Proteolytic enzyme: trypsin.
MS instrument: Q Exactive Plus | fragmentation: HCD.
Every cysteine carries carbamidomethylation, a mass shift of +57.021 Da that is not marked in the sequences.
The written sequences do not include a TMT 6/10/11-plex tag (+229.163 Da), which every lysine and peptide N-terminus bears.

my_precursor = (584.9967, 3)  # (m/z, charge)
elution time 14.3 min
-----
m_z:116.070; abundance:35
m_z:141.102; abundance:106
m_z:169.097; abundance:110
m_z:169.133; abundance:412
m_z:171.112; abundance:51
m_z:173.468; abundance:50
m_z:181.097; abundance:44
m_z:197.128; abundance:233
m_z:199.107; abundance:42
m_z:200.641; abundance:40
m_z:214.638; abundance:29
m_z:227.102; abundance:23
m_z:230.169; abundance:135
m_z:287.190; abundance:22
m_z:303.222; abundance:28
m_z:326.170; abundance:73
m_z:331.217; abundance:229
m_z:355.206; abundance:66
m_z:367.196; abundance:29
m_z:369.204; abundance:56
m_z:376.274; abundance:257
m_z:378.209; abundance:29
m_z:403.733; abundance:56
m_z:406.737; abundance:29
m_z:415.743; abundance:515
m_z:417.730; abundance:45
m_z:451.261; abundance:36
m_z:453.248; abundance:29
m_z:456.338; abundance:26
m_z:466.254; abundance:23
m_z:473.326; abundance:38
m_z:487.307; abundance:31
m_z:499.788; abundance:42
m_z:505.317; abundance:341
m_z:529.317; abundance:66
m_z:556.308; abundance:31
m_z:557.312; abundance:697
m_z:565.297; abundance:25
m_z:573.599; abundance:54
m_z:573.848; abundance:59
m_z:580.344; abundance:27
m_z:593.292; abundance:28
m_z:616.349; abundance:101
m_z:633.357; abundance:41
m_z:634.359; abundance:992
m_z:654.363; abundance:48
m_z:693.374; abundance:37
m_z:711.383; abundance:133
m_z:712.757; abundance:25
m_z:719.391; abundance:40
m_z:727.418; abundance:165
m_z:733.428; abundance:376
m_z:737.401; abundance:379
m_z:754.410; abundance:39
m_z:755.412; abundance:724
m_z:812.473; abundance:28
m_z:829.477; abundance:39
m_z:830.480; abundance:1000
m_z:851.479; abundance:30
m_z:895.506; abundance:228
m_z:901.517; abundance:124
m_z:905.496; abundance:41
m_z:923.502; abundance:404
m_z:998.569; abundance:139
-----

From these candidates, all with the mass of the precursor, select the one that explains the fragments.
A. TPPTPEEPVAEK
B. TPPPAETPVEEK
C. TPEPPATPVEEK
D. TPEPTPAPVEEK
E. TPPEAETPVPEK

D. Looking at matched b and y ions, we get 5 for A, 8 for B, 10 for C, 15 for D and 4 for E.

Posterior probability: 99%
Peak labels:
ion	m/z
y5	830.48
y3	634.36
b5	755.41
b3	557.31
y5^2	415.74
internal PV-28	169.13
b7	923.50
b5-18	737.40
y4	733.43
y2	505.32
y1	376.27
internal PV	197.13
b1	331.22
a7	895.51
a5	727.42
y7	998.57
intact tag	230.17
y6	901.52
internal PA	169.10
internal PA-28	141.10
y3-18	616.35
internal PVE	326.17
a3	529.32
internal PT-28	171.11
b4	654.36
internal PT-18	181.10
y7^2	499.79
internal PT	199.11
b7-18	905.50
y6^2	451.26
y2-18	487.31
y5-18^2	406.74
internal PTPA	367.20
internal PEPTPA	593.29
y5-18	812.47
a1	303.22
internal PE	227.10